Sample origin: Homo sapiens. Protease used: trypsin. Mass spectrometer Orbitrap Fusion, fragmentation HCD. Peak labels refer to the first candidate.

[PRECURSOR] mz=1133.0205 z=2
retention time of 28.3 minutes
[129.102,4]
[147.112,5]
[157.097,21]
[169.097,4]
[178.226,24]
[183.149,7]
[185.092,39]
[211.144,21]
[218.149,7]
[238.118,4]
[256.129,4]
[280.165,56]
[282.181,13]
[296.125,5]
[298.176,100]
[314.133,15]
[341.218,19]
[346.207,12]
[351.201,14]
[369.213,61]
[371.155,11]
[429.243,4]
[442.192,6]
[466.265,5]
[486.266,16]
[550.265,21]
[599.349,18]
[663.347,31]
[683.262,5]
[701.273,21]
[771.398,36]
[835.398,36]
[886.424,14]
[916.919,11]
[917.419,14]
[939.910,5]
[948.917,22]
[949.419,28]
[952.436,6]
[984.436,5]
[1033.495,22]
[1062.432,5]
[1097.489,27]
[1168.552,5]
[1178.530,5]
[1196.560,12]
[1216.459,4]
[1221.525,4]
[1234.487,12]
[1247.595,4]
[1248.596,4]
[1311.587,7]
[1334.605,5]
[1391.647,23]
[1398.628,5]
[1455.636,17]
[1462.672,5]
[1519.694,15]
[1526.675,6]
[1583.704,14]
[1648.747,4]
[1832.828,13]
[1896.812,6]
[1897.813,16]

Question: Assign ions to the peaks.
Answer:
y_1-H2O: 129.102
y_1: 147.112
a_2: 157.097
int. AP: 169.097
int. PL-CO: 183.149
b_2: 185.092
int. PL: 211.144
y_2: 218.149
int. APS-H2O: 238.118
int. APS: 256.129
b_3-H2O: 280.165
int. PLA: 282.181
int. PSE-H2O: 296.125
b_3: 298.176
int. PSE: 314.133
a_4: 341.218
y_4: 346.207
b_4-H2O: 351.201
b_4: 369.213
int. PSEG: 371.155
y_5-CH4SO: 429.243
int. PSEGA: 442.192
b_5: 466.265
y_6-CH4SO: 486.266
y_6: 550.265
y_7-CH4SO: 599.349
y_7: 663.347
y_9-CH4SO: 771.398
y_9: 835.398
y_10-CH4SO: 886.424
y_20-CH4SO(2+): 916.919
y_20-CH4SO(2+)+i: 917.419
y_20-H2O(2+): 939.910
y_20(2+): 948.917
y_20(2+)+i: 949.419
y_21-CH4SO(2+): 952.436
y_21(2+): 984.436
y_11-CH4SO: 1033.495
y_11: 1097.489
b_13: 1168.552
y_12: 1196.560
y_13-CH4SO: 1247.595
y_13-CH4SO+i: 1248.596
y_13: 1311.587
y_15-CH4SO: 1391.647
y_14: 1398.628
y_15: 1455.636
y_16-CH4SO: 1462.672
y_17-CH4SO: 1519.694
y_16: 1526.675
y_17: 1583.704
y_18-CH4SO: 1648.747
y_20-CH4SO: 1832.828
y_20: 1896.812

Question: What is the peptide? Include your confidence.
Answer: SPLAPSEGAGSDVFDGDLGM[Oxidation]GAAK 0.99